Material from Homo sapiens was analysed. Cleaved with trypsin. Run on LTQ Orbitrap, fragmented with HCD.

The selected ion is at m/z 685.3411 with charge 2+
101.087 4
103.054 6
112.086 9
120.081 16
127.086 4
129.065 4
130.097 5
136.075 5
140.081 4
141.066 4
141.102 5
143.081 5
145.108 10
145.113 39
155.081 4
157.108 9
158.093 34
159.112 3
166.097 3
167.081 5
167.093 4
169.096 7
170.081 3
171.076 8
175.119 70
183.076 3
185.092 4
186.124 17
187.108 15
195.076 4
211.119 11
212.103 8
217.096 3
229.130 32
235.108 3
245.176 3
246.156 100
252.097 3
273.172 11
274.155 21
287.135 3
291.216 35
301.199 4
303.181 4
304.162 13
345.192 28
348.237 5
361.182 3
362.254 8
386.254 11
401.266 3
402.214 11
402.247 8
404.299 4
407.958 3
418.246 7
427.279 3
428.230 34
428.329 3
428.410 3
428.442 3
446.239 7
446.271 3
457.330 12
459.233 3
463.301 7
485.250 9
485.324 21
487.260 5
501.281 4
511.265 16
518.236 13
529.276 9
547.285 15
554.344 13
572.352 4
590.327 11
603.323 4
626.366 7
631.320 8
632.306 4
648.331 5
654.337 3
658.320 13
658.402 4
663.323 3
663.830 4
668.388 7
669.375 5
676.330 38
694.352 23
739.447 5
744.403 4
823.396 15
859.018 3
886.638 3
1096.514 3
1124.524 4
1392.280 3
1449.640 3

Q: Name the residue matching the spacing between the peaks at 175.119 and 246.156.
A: Measured gap 71.037 versus residue mass 71.037: a match to alanine (A).

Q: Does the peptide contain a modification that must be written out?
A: Yes, it bears an iTRAQ 4-plex tag on the N-terminus.

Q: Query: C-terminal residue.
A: Arginine, R.

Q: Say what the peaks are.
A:
175.119	y1
246.156	y2
361.182	y3
694.352	y6
274.155	b1
345.192	b2
446.239	b3
547.285	b4
676.330	b5
823.396	b6
1124.524	b9
157.108	y1-H2O
158.093	y1-NH3
229.130	y2-NH3
428.230	b3-H2O
529.276	b4-H2O
658.320	b5-H2O
418.246	a3
648.331	a5
159.112	internal SV-CO
169.096	internal SV-H2O
187.108	internal SV
217.096	internal FS-H2O
235.108	internal FS
112.086	imm(R-NH3)
120.081	imm(F)
145.108	tag ion

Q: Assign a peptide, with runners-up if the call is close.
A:
#1 (+144.10)-EATTEFSVDAR, probability 99%

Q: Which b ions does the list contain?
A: b1, b2, b3, b4, b5, b6 and b9.

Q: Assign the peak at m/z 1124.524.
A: The identity of the m/z 1124.524 peak is b9: the first 9 residues (EATTEFSVD), charge 1+.